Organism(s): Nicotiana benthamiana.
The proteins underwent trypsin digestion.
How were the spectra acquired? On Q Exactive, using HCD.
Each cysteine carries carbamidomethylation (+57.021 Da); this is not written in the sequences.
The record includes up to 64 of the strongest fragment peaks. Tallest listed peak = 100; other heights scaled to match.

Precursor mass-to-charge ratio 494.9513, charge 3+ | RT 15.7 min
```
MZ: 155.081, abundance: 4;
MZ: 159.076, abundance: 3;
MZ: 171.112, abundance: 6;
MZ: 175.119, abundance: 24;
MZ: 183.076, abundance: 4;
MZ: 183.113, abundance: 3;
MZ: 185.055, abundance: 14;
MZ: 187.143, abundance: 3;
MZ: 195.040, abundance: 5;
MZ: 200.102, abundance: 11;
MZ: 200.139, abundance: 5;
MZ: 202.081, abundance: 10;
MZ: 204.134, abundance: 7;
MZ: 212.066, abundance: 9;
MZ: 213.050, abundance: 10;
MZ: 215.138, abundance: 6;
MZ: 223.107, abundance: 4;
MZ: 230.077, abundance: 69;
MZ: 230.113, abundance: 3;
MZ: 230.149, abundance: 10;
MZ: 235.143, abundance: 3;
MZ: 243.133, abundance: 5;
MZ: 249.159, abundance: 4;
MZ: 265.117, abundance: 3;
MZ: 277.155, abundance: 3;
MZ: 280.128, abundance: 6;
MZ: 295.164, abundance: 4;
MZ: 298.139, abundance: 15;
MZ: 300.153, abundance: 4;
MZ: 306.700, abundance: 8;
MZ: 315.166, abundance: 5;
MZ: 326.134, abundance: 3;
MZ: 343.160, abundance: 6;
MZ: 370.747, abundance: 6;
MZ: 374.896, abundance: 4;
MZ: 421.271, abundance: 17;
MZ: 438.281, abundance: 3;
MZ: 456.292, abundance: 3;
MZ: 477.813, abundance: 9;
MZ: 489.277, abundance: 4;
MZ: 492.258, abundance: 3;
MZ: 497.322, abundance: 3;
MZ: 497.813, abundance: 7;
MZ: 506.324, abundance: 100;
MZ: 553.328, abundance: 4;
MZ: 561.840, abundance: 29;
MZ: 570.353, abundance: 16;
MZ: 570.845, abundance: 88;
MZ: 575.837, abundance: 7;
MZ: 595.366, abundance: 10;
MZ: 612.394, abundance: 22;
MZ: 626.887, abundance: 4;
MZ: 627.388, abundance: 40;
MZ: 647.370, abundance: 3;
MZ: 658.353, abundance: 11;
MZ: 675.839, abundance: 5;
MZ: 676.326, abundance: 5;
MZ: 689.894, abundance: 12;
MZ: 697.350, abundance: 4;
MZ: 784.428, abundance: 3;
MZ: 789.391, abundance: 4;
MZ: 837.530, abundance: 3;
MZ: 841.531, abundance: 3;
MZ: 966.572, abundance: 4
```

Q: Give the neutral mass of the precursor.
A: 1481.832 Da, which is the difference m/z − 1.00728 multiplied by 3.

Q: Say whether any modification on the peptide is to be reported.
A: Yes. Modification(s): deamidation on Q4.

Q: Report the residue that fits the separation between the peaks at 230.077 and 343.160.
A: The gap equals 113.083 and corresponds to leucine or isoleucine (L/I), which has a residue mass of 113.084.

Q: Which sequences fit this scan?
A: DNIQ(+0.98)GITKPAIRR (firm)

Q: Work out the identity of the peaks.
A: int(GI) = 171.112 | y1 = 175.119 | int(IT-CO) = 187.143 | a2 = 202.081 | b2-H2O = 212.066 | b2-NH3 = 213.050 | int(IT) = 215.138 | b2 = 230.077 | int(TK) = 230.149 | int(IQ(+0.98)) = 243.133 | int(IQ(+0.98)G) = 300.153 | y5^2+ = 306.700 | a3 = 315.166 | b3-NH3 = 326.134 | b3 = 343.160 | y6^2+ = 370.747 | y7^2+ = 421.271 | int(PAIR) = 438.281 | y8^2+ = 477.813 | precursor-NH3^3+ = 489.277 | y9-H2O^2+ = 497.322 | y9-NH3^2+ = 497.813 | y9^2+ = 506.324 | y10-H2O^2+ = 561.840 | y10^2+ = 570.845 | y5-NH3 = 595.366 | y5 = 612.394 | y11^2+ = 627.388 | y7 = 841.531

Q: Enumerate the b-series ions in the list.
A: b2 and b3.

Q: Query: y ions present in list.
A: y1, y5, y6, y7, y8, y9, y10 and y11.